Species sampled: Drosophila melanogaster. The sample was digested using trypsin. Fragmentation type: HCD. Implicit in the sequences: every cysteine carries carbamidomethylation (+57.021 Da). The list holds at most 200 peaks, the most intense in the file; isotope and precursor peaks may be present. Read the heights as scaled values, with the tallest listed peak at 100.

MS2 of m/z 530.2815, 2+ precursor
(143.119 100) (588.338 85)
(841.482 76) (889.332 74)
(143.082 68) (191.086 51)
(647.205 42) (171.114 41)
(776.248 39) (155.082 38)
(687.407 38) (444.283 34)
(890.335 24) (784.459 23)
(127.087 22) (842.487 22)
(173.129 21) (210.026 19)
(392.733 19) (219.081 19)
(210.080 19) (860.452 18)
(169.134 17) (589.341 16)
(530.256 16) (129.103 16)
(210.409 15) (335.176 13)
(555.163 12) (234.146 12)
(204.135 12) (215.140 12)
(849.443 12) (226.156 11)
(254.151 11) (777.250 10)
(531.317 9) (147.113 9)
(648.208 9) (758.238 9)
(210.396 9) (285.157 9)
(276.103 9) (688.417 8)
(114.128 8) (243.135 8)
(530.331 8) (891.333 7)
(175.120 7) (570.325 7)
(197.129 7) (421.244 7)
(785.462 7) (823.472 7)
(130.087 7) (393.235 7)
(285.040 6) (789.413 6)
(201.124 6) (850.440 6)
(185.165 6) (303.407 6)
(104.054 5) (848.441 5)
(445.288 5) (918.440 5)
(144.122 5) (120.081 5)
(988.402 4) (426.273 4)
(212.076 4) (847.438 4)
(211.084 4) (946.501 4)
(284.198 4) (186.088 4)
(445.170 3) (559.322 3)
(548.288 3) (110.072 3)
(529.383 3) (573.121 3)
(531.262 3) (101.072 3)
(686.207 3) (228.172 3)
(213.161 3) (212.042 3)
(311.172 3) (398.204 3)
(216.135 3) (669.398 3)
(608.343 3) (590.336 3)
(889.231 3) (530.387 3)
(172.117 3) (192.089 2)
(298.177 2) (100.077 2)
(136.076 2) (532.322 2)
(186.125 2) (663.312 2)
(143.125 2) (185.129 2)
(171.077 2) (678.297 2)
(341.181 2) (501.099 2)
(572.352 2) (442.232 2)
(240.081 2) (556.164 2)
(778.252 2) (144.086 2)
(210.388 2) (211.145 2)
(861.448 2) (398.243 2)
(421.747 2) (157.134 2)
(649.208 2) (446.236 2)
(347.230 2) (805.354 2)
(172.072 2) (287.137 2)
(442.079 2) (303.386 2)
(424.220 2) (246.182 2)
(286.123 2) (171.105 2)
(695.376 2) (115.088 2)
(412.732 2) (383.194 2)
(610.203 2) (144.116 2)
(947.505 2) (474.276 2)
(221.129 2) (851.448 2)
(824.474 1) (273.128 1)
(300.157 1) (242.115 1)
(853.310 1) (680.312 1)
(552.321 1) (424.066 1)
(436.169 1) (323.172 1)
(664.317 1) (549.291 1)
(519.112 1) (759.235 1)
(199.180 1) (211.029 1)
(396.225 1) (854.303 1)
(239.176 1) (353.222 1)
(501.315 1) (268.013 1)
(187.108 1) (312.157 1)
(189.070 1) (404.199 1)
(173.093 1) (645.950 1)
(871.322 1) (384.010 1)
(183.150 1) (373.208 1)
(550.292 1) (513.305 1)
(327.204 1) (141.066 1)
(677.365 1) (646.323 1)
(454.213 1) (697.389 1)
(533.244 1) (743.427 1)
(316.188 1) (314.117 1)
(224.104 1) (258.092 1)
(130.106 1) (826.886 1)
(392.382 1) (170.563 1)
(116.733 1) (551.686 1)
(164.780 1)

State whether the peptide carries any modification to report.
None.

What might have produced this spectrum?
SMGPVGSPLSK, probability 99%

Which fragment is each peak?
| m/z | ion |
|---|---|
| 588.338 | y6 |
| 841.482 | y9 |
| 191.086 | a2 |
| 687.407 | y7 |
| 444.283 | y4 |
| 784.459 | y8 |
| 842.487 | y9 M+1 |
| 392.733 | y8^2 |
| 219.081 | b2 |
| 589.341 | y6 M+1 |
| 129.103 | y1-18 |
| 234.146 | y2 |
| 254.151 | int. GPV |
| 147.113 | y1 |
| 276.103 | b3 |
| 570.325 | y6-18 |
| 421.244 | y9^2 |
| 785.462 | y8 M+1 |
| 823.472 | y9-18 |
| 130.087 | y1-17 |
| 393.235 | y8^2 M+1 |
| 104.054 | Imm-M |
| 445.288 | y4 M+1 |
| 426.273 | y4-18 |
| 311.172 | int. GPVG |
| 216.135 | y2-18 |
| 669.398 | y7-18 |
| 192.089 | a2 M+1 |
| 298.177 | int. SPL |
| 341.181 | int. PVGS |
| 421.747 | y9^2 M+1 |
| 347.230 | y3 |
| 286.123 | int. MGP |
| 412.732 | y9-17^2 |
| 824.474 | y9-18 M+1 |
| 242.115 | int. GSP |
| 513.305 | y5-18 |
| 454.213 | b5-18 |
| 224.104 | int. GSP-18 |
| 258.092 | b3-18 |
| 130.106 | y1-18 M+1 |

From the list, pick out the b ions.
b2 and b3.

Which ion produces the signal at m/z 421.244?
You are looking at y9^2 at m/z 421.244, which corresponds to the last 9 residues (GPVGSPLSK), charge 2+.

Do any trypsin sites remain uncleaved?
Zero missed sites.